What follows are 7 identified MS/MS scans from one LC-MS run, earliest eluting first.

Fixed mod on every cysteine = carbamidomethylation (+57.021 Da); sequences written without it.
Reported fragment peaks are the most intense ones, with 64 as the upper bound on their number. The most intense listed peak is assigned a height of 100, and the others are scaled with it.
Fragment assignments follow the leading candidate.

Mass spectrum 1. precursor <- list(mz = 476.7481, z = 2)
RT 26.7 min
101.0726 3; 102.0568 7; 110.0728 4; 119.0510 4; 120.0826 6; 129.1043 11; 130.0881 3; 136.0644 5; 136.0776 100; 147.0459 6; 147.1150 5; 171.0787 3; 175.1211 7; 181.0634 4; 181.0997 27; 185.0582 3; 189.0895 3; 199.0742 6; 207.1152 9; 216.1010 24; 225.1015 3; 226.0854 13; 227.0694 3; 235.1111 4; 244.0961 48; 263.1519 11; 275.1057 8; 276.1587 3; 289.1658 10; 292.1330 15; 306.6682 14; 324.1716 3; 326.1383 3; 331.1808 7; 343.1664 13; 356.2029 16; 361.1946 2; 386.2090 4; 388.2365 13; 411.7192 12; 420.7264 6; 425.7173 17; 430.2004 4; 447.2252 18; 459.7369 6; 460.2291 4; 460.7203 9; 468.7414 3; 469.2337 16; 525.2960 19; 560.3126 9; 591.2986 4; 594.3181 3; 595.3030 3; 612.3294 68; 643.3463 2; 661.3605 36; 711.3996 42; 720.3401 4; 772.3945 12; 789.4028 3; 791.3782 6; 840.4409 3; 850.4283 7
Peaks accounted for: 136.0776 -> imm. Y, 661.3605 -> y6, 447.2252 -> y4, 292.1330 -> b2, 772.3945 -> y7-NH3, 129.1043 -> y1-H2O, 560.3126 -> y5, 275.1057 -> b2-NH3, 331.1808 -> y6++, 102.0568 -> imm. E, 147.1150 -> y1, 386.2090 -> y7-H2O++, 430.2004 -> y4-NH3, 130.0881 -> y1-NH3, 276.1587 -> y2, 101.0726 -> imm. Q, 643.3463 -> y6-H2O
Best match: YQTIGNEK (high)
Intensity explained: 33%; Bond coverage: 5 of 7; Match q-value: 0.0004; Protein match: Fe-S cluster assembly protein SufD (sufD, A0AAW9JWN3); Residues: 197-204; Measured neutral mass: 951.482 Da

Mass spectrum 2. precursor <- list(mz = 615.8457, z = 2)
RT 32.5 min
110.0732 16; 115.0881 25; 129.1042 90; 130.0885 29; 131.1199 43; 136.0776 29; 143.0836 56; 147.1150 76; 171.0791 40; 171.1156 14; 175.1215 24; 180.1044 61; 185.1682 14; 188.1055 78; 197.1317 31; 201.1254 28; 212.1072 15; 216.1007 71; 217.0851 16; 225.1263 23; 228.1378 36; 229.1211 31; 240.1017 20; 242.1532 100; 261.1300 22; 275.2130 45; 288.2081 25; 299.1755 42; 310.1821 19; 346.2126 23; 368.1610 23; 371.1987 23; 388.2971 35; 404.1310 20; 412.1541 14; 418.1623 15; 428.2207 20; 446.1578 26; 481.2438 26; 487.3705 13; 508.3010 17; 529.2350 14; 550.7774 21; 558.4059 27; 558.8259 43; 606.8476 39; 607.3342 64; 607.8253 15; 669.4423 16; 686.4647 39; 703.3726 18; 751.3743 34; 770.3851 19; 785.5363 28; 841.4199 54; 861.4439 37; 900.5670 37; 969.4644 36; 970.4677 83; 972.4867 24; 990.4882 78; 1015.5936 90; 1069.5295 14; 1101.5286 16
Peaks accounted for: 129.1042 -> y1-H2O, 1015.5936 -> y9, 188.1055 -> a2, 147.1150 -> y1, 216.1007 -> b2, 607.3342 -> precursor-NH3++, 275.2130 -> y2, 558.8259 -> y10++, 299.1755 -> internal-VQA, 686.4647 -> y6, 606.8476 -> precursor-H2O++, 900.5670 -> y8, 388.2971 -> y3, 130.0885 -> y1-NH3, 785.5363 -> y7, 558.4059 -> y5, 446.1578 -> b4, 508.3010 -> y9++, 669.4423 -> y6-NH3, 418.1623 -> a4, 487.3705 -> y4
Best match: NTDDVQAVIKK (high)
Intensity explained: 41%; Bond coverage: 10 of 10; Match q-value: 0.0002; Protein match: DNA topoisomerase 1 (topA, A0AAW9K402); Residues: 221-231; Measured neutral mass: 1229.677 Da
Looks chimeric with: LQESADELAQK, charge 2, m/z 616.32; its peaks: 242.1532 -> b2, 346.2126 -> y3, 371.1987 -> b3, 703.3726 -> y6, 861.4439 -> y8, 990.4882 -> y9

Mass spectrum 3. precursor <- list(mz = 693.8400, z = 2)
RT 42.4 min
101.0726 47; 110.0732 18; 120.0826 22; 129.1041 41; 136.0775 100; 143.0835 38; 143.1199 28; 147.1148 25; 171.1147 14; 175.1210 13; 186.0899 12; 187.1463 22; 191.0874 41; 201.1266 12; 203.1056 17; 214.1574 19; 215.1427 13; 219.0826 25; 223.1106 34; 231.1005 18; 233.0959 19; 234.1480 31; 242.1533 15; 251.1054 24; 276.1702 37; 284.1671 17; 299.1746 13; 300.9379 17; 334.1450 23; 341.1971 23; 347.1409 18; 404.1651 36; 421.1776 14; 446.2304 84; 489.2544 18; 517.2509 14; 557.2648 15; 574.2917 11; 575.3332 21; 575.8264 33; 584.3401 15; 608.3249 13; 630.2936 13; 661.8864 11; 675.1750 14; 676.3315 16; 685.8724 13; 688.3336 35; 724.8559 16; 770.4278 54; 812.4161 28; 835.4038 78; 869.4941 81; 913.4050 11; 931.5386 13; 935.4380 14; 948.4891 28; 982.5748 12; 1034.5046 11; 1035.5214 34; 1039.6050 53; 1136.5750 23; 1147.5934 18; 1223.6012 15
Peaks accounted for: 136.0775 -> imm. Y, 446.2304 -> y4, 835.4038 -> y7, 101.0726 -> imm. Q, 129.1041 -> y1-H2O, 688.3336 -> y6, 223.1106 -> a2, 1035.5214 -> y9, 234.1480 -> y2, 948.4891 -> y8, 147.1148 -> y1, 251.1054 -> b2, 334.1450 -> b3-H2O, 1136.5750 -> y10, 120.0826 -> imm. F, 233.0959 -> b2-H2O, 1223.6012 -> y11, 557.2648 -> y5-NH3, 421.1776 -> b4-H2O, 574.2917 -> y5
Best match: YSTSLFNQPDSK (high)
Intensity explained: 42%; Bond coverage: 10 of 11; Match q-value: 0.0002; Protein match: Serine hydrolase (RAK27_01975, A0AAW9JZ55); Residues: 28-39; Measured neutral mass: 1385.665 Da
Looks chimeric with: SMQGIVSQTIGHK, charge 2, m/z 693.37; its peaks: 219.0826 -> b2, 341.1971 -> y3, 347.1409 -> b3, 404.1651 -> b4, 517.2509 -> b5, 770.4278 -> y7, 869.4941 -> y8, 982.5748 -> y9, 1039.6050 -> y10

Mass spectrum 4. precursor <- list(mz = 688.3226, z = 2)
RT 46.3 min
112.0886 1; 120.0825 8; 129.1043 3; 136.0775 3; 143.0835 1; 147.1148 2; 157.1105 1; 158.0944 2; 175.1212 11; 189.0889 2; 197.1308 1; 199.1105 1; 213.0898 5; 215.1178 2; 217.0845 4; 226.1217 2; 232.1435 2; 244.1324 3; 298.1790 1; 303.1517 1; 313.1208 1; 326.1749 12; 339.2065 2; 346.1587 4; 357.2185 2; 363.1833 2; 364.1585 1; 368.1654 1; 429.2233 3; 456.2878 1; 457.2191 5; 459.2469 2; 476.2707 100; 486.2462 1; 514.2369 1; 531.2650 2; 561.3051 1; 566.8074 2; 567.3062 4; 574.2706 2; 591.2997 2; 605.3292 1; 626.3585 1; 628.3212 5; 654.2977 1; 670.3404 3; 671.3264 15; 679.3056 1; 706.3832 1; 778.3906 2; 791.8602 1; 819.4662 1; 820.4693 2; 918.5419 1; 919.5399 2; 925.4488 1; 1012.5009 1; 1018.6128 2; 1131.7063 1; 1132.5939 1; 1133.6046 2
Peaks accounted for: 120.0825 -> imm. F, 217.0845 -> b2, 129.1043 -> y1-H2O, 189.0889 -> a2, 778.3906 -> y7, 147.1148 -> y1, 679.3056 -> y6, 1012.5009 -> y9, 925.4488 -> y8, 364.1585 -> b3
Best match: SEFSFVDM[Oxidation]NGVK (fairly high)
Intensity explained: 10%; Bond coverage: 6 of 11; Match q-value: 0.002; Protein match: Uncharacterized protein (RAK27_13545, A0AAW9K8W5); Residues: 199-210; Measured neutral mass: 1374.631 Da
Looks chimeric with: DKLVVLTGLSGSGK, charge 2, m/z 687.41; its peaks: 244.1324 -> b2, 357.2185 -> b3, 456.2878 -> b4, 605.3292 -> y7, 706.3832 -> y8, 819.4662 -> y9, 918.5419 -> y10

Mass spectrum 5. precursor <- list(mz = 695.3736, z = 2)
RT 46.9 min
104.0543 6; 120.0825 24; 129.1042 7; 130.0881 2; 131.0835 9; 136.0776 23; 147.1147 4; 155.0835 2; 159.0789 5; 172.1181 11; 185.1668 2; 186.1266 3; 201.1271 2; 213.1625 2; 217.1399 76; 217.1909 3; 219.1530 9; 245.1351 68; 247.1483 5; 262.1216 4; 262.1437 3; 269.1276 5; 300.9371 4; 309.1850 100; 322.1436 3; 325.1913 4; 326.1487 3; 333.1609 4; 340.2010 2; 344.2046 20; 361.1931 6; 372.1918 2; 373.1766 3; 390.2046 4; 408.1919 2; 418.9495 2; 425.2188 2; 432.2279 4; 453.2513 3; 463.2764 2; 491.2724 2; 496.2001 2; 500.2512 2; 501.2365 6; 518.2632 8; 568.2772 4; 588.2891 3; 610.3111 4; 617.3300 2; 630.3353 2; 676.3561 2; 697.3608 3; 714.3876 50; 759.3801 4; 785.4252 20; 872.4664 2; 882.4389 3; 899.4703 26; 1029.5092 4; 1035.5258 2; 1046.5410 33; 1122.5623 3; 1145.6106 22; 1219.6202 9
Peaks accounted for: 217.1399 -> a2, 245.1351 -> b2, 714.3876 -> y6, 1046.5410 -> y9, 899.4703 -> y8, 120.0825 -> imm. F, 1145.6106 -> y10, 785.4252 -> y7, 344.2046 -> b3, 219.1530 -> internal-VF-CO, 518.2632 -> y4, 129.1042 -> y1-H2O, 361.1931 -> internal-VFN, 104.0543 -> imm. M, 501.2365 -> y4-NH3, 247.1483 -> internal-VF, 147.1147 -> y1, 390.2046 -> y3, 333.1609 -> internal-FNA, 568.2772 -> internal-PVQQD, 432.2279 -> internal-VFNA, 325.1913 -> internal-PVQ, 1029.5092 -> y9-NH3, 262.1216 -> internal-FN, 262.1437 -> y2, 453.2513 -> internal-PVQQ, 373.1766 -> y3-NH3, 588.2891 -> b5-NH3, 882.4389 -> y8-NH3, 697.3608 -> y6-NH3, 500.2512 -> y4-H2O, 185.1668 -> internal-IV-CO, 676.3561 -> b6, 213.1625 -> internal-IV, 463.2764 -> a4, 617.3300 -> y5, 372.1918 -> y3-H2O, 491.2724 -> b4, 130.0881 -> y1-NH3
Best match: MIVFNAPVQQDK (high)
Intensity explained: 69%; Bond coverage: 10 of 11; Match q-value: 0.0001; Protein match: Uncharacterized protein (RAK27_08290, A0AAW9JTQ3); Residues: 1-12; Measured neutral mass: 1388.733 Da

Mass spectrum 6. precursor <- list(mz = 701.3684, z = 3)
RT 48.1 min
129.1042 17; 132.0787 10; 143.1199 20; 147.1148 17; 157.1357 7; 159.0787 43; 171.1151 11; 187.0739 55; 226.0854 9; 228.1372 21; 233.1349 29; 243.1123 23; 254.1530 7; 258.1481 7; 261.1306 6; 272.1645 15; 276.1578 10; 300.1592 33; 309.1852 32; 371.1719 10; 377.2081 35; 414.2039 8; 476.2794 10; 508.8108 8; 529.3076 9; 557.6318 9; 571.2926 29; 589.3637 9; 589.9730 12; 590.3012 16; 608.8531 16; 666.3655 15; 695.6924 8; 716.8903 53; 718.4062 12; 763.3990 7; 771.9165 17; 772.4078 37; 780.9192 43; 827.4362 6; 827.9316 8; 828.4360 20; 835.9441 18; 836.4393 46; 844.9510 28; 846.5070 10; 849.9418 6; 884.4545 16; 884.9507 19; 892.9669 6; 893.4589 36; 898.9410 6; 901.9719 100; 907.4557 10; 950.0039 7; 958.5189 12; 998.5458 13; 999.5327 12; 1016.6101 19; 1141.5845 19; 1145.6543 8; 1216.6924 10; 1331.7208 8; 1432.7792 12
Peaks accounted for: 901.9719 -> y16++, 187.0739 -> b2, 716.8903 -> y13++, 836.4393 -> y15-NH3++, 780.9192 -> y14++, 159.0787 -> a2, 772.4078 -> y14-NH3++, 893.4589 -> y16-NH3++, 377.2081 -> y3, 300.1592 -> b3, 844.9510 -> y15++, 243.1123 -> internal-NQ, 228.1372 -> internal-IN, 143.1199 -> internal-GL-CO, 1016.6101 -> y9, 835.9441 -> y15-H2O++, 771.9165 -> y14-H2O++, 147.1148 -> y1, 129.1042 -> y1-H2O, 608.8531 -> y11++, 666.3655 -> y12++, 272.1645 -> a3, 958.5189 -> y17++, 718.4062 -> y6, 1432.7792 -> y13, 171.1151 -> internal-GL, 276.1578 -> y2, 846.5070 -> y7, 371.1719 -> internal-NQQ, 1216.6924 -> y11, 476.2794 -> y4, 589.3637 -> y5, 508.8108 -> y9++, 414.2039 -> b4, 695.6924 -> precursor-NH3+++, 1145.6543 -> y10, 1331.7208 -> y12, 258.1481 -> y2-H2O, 950.0039 -> y17-NH3++, 892.9669 -> y16-H2O++
Best match: DAINQQTDAEGLKELVTEK (high)
Intensity explained: 73%; Bond coverage: 16 of 18; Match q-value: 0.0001; Protein match: Tyrosine--tRNA ligase (tyrS, A0AAW9JQI6); Residues: 11-29; Measured neutral mass: 2101.083 Da

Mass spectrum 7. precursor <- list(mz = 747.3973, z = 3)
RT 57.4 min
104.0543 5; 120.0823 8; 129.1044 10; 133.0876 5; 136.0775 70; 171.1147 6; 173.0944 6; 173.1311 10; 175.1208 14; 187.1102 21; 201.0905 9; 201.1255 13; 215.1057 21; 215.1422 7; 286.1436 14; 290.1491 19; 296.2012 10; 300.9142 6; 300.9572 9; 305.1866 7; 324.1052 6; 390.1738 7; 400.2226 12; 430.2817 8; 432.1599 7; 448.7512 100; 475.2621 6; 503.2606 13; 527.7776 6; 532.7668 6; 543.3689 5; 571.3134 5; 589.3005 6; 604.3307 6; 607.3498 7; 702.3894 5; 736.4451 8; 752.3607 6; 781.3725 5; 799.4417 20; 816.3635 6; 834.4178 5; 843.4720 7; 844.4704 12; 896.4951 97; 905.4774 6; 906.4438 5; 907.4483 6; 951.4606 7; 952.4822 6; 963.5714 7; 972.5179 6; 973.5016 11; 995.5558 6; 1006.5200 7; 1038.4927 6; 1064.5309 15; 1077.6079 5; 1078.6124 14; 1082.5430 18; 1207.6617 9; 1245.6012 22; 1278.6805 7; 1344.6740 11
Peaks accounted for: 448.7512 -> y8++, 896.4951 -> y8, 136.0775 -> imm. Y, 1245.6012 -> b11, 799.4417 -> y7, 290.1491 -> y2, 1082.5430 -> b10, 1064.5309 -> b10-H2O, 286.1436 -> internal-EGV, 175.1208 -> y1, 201.1255 -> internal-SL, 400.2226 -> y7++, 1344.6740 -> b12, 173.1311 -> internal-SL-CO, 607.3498 -> internal-PPLALD, 215.1422 -> internal-LT, 589.3005 -> y5, 532.7668 -> b10-H2O++, 995.5558 -> y9, 781.3725 -> b7, 702.3894 -> y6, 104.0543 -> imm. M
Best match: MEGVHNLTSLYVPPLALDDR (fairly high)
Intensity explained: 59%; Bond coverage: 9 of 19; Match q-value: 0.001; Protein match: MazG nucleotide pyrophosphohydrolase domain-containing protein (RAK27_04195, A0AAW9JN55); Residues: 208-227; Measured neutral mass: 2239.170 Da

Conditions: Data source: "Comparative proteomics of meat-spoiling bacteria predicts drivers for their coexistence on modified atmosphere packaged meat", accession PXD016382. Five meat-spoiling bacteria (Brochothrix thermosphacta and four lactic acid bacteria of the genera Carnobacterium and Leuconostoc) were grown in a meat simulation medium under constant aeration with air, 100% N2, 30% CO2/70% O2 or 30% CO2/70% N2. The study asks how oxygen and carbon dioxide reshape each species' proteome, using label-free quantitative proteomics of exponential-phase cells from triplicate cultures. Sample details: material: bacterial cells; medium: meat simulation medium; time: exponential growth phase. The peptides result from digestion with trypsin. Precursors were fragmented using HCD; instrument: Q Exactive HF-X.